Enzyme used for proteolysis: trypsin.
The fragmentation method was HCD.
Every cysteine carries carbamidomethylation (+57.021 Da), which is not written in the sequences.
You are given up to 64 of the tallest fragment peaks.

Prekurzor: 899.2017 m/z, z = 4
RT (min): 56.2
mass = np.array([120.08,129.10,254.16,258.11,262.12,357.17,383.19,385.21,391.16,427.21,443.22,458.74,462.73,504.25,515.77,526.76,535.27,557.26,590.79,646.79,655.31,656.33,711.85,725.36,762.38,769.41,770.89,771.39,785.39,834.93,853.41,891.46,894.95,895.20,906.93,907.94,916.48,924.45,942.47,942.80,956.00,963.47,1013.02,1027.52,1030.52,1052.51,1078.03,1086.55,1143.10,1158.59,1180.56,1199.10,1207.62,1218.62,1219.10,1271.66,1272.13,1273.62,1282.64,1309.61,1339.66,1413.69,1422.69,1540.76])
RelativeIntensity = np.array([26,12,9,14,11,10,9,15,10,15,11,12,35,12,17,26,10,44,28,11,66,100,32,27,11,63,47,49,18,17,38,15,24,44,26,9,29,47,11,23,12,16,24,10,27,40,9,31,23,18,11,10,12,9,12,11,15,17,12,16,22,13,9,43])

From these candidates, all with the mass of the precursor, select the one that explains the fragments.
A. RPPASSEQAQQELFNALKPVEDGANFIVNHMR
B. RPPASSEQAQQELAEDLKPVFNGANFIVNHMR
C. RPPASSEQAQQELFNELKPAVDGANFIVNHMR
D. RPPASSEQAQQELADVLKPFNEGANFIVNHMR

C; RPPASSEQAQQELFNELKPAVDGANFIVNHMR.

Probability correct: 95%
What each peak is:
656.33 y5
655.31 b12++
769.41 y6
771.39 y14++ 13C
770.89 y14++
924.45 b9
895.20 prec-NH3++++ 13C
557.26 y4
1540.76 y14
1052.51 b10
853.41 b8
462.73 b9++
711.85 b13++
1086.55 y19++
916.48 y7
590.79 b11++
725.36 b7
1030.52 y8
120.08 immonium F
906.93 b16++
526.76 b10++
894.95 prec-NH3++++
1013.02 y18++
1143.10 y20++
942.80 b26+++ 13C
1339.66 b25++
785.39 b14++
1158.59 y10
834.93 y15++
1273.62 y11
515.77 y8++
963.47 b17++
1309.61 b12
385.21 y6++
427.21 b8++
258.11 internal-EQ
1282.64 b24++
504.25 internal-ELFN
956.00 y17++
1207.62 y21++
458.74 y7++
942.47 b26+++
1180.56 b11
262.12 internal-FN
646.79 b12-NH3++
443.22 y3
391.16 internal-FNE
357.17 internal-NEL
1027.52 b18++
1199.10 y21-NH3++
1218.62 b22++
254.16 b2
1422.69 b13
1078.03 y19-NH3++
383.19 internal-PAVD